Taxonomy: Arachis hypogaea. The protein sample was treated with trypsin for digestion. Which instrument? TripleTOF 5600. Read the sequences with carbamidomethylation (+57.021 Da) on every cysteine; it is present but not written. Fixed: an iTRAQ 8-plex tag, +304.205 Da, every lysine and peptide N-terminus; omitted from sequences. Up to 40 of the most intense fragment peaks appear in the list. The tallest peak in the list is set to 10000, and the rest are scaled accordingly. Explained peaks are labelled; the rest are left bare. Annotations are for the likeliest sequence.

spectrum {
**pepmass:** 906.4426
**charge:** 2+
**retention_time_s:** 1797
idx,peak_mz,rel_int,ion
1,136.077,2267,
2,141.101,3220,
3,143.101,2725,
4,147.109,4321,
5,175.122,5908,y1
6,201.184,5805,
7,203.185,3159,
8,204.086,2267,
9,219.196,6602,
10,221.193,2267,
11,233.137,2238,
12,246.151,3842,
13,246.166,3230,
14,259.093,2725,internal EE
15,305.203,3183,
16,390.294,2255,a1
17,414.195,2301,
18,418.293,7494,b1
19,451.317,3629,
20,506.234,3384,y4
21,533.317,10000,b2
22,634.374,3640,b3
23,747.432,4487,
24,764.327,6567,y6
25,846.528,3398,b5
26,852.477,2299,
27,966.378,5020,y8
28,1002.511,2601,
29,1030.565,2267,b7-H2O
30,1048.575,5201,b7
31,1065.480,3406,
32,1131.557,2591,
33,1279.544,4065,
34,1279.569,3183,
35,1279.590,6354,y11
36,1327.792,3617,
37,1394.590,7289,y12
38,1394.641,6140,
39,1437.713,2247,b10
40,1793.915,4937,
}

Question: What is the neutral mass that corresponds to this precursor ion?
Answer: Result 1810.871 Da; calc: (m/z − 1.00728) × 2.

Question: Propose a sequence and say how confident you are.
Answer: IDTLVSDEEMEAR, 99%